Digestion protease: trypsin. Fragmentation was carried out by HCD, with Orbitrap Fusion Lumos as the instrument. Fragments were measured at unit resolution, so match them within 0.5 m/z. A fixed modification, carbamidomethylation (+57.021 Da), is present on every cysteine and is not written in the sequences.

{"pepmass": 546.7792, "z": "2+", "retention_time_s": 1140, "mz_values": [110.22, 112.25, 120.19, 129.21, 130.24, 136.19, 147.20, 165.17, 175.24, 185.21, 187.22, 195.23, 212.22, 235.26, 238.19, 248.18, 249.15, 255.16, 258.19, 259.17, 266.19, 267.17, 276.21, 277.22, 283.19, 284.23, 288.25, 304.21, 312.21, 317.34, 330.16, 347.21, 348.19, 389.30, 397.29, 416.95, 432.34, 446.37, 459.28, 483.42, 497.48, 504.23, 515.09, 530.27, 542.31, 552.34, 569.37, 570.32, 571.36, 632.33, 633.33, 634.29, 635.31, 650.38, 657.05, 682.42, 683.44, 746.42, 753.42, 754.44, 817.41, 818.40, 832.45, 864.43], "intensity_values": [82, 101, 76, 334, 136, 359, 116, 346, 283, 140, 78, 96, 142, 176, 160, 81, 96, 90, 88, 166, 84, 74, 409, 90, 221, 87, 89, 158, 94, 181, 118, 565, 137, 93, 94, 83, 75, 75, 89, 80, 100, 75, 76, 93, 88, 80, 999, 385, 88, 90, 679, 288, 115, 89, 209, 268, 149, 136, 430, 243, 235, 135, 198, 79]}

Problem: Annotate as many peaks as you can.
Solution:
| m/z | ion |
|---|---|
| 175.24 | y1 |
| 288.25 | y2 |
| 389.30 | y3 |
| 633.33 | y5 |
| 317.34 | y5++ |
| 746.42 | y6 |
| 817.41 | y7 |
| 276.21 | b2 |
| 347.21 | b3 |
| 258.19 | b2-H2O |
| 259.17 | b2-NH3 |
| 330.16 | b3-NH3 |
| 120.19 | a1 |
| 248.18 | a2 |
| 432.34 | a4 |
| 634.29 | y5 isotope |
| 818.40 | y7 isotope |

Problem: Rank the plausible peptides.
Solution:
* M[Oxidation]QAIPM[Oxidation]TLR [0.99]

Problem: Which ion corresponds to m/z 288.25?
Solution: The peak at m/z 288.25 is the ion y2, which here means the last 2 residues (LR), charge 1+.

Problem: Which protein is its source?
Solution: Transcription elongation factor GreA (greA, P0A6W7), residues 1 to 9.

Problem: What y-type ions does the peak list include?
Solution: y1, y2, y3, y5, y6 and y7.